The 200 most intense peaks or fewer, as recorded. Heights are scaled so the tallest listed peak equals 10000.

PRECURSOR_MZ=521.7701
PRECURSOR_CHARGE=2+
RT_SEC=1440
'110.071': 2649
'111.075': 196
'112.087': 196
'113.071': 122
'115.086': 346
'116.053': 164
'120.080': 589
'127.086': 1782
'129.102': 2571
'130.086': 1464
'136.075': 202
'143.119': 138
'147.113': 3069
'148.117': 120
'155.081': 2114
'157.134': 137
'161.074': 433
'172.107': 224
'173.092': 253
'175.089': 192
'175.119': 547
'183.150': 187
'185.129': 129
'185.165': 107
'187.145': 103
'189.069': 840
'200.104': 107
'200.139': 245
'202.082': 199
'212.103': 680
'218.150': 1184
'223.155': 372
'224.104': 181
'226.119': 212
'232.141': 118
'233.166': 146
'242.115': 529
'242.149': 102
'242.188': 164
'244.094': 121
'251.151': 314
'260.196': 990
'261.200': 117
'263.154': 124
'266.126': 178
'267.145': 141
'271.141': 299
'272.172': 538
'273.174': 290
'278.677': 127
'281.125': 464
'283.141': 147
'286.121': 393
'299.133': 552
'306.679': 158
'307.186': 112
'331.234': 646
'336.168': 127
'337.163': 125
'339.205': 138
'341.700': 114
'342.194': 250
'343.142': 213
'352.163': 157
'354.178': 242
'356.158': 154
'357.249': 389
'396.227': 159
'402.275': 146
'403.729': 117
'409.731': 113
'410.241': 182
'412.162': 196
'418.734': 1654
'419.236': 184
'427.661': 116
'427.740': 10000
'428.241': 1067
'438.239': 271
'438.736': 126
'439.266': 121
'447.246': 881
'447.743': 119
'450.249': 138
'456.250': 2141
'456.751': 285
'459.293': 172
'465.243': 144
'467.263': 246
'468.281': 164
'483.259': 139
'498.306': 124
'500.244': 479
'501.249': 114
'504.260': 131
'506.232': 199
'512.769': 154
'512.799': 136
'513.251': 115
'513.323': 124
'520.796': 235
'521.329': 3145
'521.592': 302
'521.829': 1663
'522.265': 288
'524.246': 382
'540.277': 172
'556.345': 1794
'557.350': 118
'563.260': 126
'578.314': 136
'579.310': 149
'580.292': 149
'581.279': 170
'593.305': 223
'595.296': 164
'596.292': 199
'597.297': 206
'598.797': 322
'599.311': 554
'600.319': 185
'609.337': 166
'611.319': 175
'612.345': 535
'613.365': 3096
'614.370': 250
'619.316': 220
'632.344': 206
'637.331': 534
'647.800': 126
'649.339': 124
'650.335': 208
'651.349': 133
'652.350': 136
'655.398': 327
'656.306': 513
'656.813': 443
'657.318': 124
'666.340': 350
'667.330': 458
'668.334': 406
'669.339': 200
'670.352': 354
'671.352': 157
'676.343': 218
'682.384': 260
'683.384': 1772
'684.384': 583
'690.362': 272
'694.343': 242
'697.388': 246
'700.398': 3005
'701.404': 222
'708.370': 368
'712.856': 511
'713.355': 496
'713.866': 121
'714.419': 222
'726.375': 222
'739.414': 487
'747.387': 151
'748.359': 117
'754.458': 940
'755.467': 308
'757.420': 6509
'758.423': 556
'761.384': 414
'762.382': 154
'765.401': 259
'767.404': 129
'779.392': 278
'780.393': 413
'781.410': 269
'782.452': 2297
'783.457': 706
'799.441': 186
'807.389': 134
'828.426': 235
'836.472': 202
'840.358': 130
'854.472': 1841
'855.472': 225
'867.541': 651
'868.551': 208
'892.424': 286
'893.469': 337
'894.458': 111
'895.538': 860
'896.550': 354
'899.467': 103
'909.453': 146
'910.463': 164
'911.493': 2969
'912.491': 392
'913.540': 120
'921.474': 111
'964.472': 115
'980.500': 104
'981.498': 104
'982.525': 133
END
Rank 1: MGPGSGPGALAK (high, 99%)
PTMs: none | Elemental formula: C44H75N13O14S | Intensity explained: 55% | Cleavages seen: 11 of 11 | Protein: Protein bassoon (Bsn, O88737) | Protein positions: 418-429 | Species: Mus musculus | Observed mass: 1041.526 Da
Annotation: [(127.086, "GP-28 internal"), (129.102, "y1-18"), (130.086, "y1-17"), (147.113, "y1"), (148.117, "y1 iso1"), (155.081, "GP internal"), (157.134, "AL-28 internal"), (161.074, "a2"), (185.129, "AL internal"), (189.069, "b2"), (200.139, "y2-18"), (202.082, "GSG internal"), (212.103, "GPG internal"), (218.150, "y2"), (224.104, "PGS-18 internal"), (226.119, "PGA internal"), (242.115, "PGS internal"), (242.149, "GAL internal"), (278.677, "y6^2"), (283.141, "GPGA internal"), (286.121, "b3"), (299.133, "GPGS internal"), (307.186, "y7^2"), (331.234, "y3"), (339.205, "PGAL internal"), (341.700, "y8-18^2"), (343.142, "b4"), (402.275, "y4"), (410.241, "PGALA internal"), (412.162, "b5-18"), (418.734, "y10-18^2"), (419.236, "y10-18^2 iso1"), (427.740, "y10^2"), (428.241, "y10^2 iso1"), (447.246, "y11-18^2"), (447.743, "y11-18^2 iso1"), (456.250, "y11^2"), (456.751, "y11^2 iso1"), (459.293, "y5"), (512.769, "precursor-18^2"), (556.345, "y6"), (557.350, "y6 iso1"), (613.365, "y7"), (614.370, "y7 iso1"), (682.384, "y8-18"), (700.398, "y8"), (701.404, "y8 iso1"), (739.414, "y9-18"), (757.420, "y9"), (758.423, "y9 iso1"), (807.389, "b10-18"), (854.472, "y10"), (855.472, "y10 iso1"), (911.493, "y11"), (912.491, "y11 iso1")]

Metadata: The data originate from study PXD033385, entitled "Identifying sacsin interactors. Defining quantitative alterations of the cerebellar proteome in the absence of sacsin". Species listed for the study: Homo sapiens and Mus musculus. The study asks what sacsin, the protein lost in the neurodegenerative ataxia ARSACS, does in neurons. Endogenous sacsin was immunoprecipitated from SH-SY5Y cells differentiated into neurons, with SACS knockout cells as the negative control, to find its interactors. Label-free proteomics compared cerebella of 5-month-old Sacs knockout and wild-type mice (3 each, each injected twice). Sample details: strain: C57BL/6; material: cerebellum; genotype: wild type; extract: whole tissue lysate (8 M urea); method: Orbitrap Exploris 480. Protease: trypsin. Fragmentation | HCD.